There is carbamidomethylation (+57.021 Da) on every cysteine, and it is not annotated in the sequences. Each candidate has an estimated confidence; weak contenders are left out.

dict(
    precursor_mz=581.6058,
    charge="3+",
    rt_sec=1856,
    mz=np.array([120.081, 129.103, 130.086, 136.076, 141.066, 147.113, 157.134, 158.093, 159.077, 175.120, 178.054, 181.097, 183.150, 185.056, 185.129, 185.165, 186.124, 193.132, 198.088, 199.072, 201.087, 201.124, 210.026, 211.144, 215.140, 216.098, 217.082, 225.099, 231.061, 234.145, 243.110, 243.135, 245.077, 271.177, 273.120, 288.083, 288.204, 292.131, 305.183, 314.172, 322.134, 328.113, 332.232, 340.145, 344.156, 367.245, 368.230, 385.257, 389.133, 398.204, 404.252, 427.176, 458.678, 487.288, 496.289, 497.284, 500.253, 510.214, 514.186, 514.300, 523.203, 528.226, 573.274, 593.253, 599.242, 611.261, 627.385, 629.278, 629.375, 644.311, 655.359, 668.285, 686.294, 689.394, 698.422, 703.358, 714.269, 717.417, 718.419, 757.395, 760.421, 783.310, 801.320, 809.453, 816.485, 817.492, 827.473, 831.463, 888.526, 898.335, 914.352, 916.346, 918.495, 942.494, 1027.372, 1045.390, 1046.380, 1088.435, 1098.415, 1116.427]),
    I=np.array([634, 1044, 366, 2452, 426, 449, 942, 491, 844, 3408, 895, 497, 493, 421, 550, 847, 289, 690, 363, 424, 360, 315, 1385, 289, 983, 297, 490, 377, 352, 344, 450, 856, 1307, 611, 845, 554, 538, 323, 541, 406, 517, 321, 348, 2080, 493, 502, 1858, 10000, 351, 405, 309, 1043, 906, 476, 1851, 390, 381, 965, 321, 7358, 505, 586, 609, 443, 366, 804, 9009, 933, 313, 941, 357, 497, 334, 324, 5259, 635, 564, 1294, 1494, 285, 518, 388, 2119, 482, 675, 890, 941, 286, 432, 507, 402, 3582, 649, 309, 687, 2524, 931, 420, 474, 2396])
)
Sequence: AMHSTTGDDEALEPLR, 0.99
PTMs: none
Error: +0.8 ppm
Explained intensity: 71%
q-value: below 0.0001
Protein's organism: Gibberella zeae
Observed mass: 1741.796 Da
Order not shown by the fragments: A1-H3
Fragment assignments:
mz,ion
141.066,int TG-H2O
157.134,int AL-CO
158.093,y(1)-NH3
159.077,int TG
175.120,y(1)
183.150,int PL-CO
185.129,int AL
193.132,y(3)^2+
201.087,int EA
211.144,int PL
215.140,int LE-CO
217.082,int DE-CO
225.099,int HS
231.061,int DD
243.135,int LE
245.077,int DE
271.177,y(2)-NH3
288.083,int GDD
288.204,y(2)
314.172,int EAL
322.134,b(3)-H2O
340.145,b(3)
367.245,y(3)-H2O
368.230,y(3)-NH3
385.257,y(3)
389.133,int TGDD
427.176,b(4)
458.678,b(9)^2+
496.289,y(4)-H2O
510.214,b(5)-H2O
514.300,y(4)
523.203,b(10)^2+
528.226,b(5)
611.261,b(6)-H2O
627.385,y(5)
629.278,b(6)
668.285,b(7)-H2O
686.294,b(7)
698.422,y(6)
783.310,b(8)-H2O
801.320,b(8)
809.453,y(7)-H2O
898.335,b(9)-H2O
916.346,b(9)
942.494,y(8)
1045.390,b(10)
1088.435,a(11)
1098.415,b(11)-H2O
1116.427,b(11)

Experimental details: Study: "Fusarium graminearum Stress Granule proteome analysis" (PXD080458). Sampled organism(s): Fusarium graminearum. Sample conditions: extract: stress granule-enriched fraction. The digest was prepared with trypsin. The instrument was Q Exactive.